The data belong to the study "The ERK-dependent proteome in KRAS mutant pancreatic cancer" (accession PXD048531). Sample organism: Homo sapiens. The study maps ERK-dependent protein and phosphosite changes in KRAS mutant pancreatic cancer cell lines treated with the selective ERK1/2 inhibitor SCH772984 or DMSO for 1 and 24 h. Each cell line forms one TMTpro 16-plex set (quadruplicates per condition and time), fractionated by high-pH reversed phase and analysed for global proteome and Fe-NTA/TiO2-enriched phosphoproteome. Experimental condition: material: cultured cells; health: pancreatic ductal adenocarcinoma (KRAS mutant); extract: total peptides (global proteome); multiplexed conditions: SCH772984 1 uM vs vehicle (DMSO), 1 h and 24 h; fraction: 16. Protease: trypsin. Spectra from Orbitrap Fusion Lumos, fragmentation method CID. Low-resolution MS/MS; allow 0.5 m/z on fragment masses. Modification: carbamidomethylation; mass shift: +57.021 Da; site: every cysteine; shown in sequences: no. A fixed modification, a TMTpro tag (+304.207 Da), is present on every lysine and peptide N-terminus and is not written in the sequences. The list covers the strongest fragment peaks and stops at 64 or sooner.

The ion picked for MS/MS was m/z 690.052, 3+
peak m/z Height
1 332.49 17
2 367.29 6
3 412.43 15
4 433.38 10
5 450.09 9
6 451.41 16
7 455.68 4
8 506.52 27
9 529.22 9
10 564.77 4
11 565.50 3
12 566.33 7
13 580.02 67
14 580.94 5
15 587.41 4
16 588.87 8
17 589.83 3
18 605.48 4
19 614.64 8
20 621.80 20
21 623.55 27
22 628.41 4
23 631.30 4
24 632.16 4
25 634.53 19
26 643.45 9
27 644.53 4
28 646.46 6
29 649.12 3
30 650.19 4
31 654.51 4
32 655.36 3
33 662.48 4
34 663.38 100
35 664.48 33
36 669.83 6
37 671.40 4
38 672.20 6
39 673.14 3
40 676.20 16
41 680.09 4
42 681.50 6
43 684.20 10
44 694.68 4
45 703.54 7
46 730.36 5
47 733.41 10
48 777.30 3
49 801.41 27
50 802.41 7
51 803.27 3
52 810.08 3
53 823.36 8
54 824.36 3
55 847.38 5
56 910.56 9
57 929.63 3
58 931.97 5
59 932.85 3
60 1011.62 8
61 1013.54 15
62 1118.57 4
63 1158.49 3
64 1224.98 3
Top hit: QPISAPLFSCPDK
ID confidence: firm
Not ruled out: n/a
Modifications: only the fixed ones; Calculated monoisotopic mass: 2067.1320 Da; Share of listed intensity explained: 69%; Protein: Glucocorticoid-induced transcript 1 protein (GLCCI1, Q86VQ1); Position in protein: 436-448; Observed mass: 2067.134 Da; Order taken from the database: P2-I3
Annotation: 332.49 [y3(2+)] | 412.43 [y4(2+)] | 433.38 [b1] | 450.09 [b6(2+)] | 451.41 [y1] | 506.52 [b7(2+)] | 529.22 [y6(2+)] | 566.33 [y2] | 580.02 [b8(2+)] | 623.55 [b9(2+)] | 634.53 [y8(2+)] | 643.45 [b3] | 644.53 [b3 13C] | 663.38 [y3] | 664.48 [y3 13C] | 669.83 [y9(2+)] | 684.20 [precursor-H2O(3+)] | 703.54 [b10(2+)] | 730.36 [b4] | 801.41 [b5] | 802.41 [b5 13C] | 823.36 [y4] | 824.36 [y4 13C] | 910.56 [y5] | 1011.62 [b7]